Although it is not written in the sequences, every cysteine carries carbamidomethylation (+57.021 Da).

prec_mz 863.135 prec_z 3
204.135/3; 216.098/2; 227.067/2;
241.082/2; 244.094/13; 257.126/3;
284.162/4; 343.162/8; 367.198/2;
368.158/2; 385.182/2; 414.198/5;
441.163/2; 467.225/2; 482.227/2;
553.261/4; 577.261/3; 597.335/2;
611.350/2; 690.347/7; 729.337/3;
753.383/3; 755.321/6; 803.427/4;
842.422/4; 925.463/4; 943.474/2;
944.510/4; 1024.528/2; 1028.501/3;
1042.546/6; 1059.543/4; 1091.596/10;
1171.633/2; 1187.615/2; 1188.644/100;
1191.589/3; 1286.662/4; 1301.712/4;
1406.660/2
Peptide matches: {"DQVAYLIQQQVIPPFCNLLTVK": 0.99}
Share of listed intensity explained: 73%; Backbone bonds with an ion: 11 of 21; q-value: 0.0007; Protein: Importin subunit alpha (kpna4, Q7ZVY9); Neutral mass: 2586.383 Da
Interpreted peaks: 1091.60 y9, 1188.64 y10, 1301.71 y11, 244.09 b2, 343.16 b3, 414.20 b4, 577.26 b5, 690.35 b6, 803.43 b7, 1059.54 b9, 1187.62 b10, 1286.66 b11, 1171.63 y10-NH3, 227.07 b2-NH3, 216.10 a2, 257.13 internal QQ, 385.18 internal QQQ, 729.34 internal PPFCNL

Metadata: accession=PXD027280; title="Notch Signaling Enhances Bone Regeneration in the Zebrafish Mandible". Material from Danio rerio was analysed. Conditions of this sample: material: regenerating mandible tissue. enzyme=trypsin. The instrument was Q Exactive HF. The peak lists were processed by MaxQuant, which moves fragments of known charge to their 1+ m/z.